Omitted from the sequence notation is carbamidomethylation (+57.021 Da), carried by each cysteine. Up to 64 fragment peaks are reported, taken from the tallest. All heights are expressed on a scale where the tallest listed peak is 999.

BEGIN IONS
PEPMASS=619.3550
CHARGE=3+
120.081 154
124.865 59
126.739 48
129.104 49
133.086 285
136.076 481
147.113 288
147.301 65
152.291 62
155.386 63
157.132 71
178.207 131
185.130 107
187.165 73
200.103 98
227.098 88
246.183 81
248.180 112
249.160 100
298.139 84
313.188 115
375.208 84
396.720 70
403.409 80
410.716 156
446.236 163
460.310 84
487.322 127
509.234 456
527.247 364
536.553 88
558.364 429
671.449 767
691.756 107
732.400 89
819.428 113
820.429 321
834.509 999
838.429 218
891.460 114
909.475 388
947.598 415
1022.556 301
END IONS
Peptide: PAEQTPLTALYLAQLVK
ID confidence: 99%
Lower-ranked matches: none
Modified residues: none | Precursor error: -1.3 ppm | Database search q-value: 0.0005 | Order taken from the database: P1-E3, Q4-T5, P6-T8, Q14-L15
Fragment assignments: y1 147.11 | y2 246.18 | y4 487.32 | y5 558.36 | y6 671.45 | y7 834.51 | y8 947.60 | b3 298.14 | b5 527.25 | b8 838.43 | b9 909.48 | b10 1022.56 | y1-H2O 129.10 | b5-H2O 509.23 | b8-H2O 820.43 | b9-H2O 891.46 | AL internal 185.13 | AQ internal 200.10 | LAQ internal 313.19 | Imm-Y 136.08

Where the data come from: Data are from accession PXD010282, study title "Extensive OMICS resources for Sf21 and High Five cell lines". The study covers Spodoptera frugiperda and Trichoplusia ni. The sample: strain: High Five; material: cells; extract: tryptic peptides, high pH reversed-phase prefractionated; method: MaxQuant Andromeda peak list, HCD FTMS. Protein digestion was performed with trypsin. The peak lists were processed by MaxQuant, which moves fragments of known charge to their 1+ m/z.